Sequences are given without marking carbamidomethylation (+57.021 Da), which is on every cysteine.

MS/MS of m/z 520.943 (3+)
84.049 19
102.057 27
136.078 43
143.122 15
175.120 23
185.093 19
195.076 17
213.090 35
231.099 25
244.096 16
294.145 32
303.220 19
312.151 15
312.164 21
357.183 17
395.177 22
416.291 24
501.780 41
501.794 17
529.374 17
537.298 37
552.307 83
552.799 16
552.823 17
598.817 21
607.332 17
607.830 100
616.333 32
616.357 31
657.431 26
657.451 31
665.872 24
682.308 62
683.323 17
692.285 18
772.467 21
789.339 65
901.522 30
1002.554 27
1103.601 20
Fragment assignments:
102.057  a1
175.120  y1
213.090  b2-18
231.099  b2
303.220  y2
312.151  b3-18
416.291  y3
501.780  y8^2
529.374  y4
552.307  y9^2
607.332  y10-18^2
607.830  y10-17^2
616.333  y10^2
657.431  y5
665.872  y11^2
772.467  y6
901.522  y7
1002.554  y8
1103.601  y9
Possible peptides:
#1 ETVQTTEDQILKR [very strong, 99%]
Modified residues: none
Bond coverage: 11 of 12
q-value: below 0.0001
Protein: Vinculin (VCL, P18206)
Location: 60-72
Residues whose order the peaks leave open: E1-T2

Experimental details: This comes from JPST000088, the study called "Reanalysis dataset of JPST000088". Sample from Homo sapiens. Cleavage enzyme: trypsin. The instrument was TripleTOF 5600.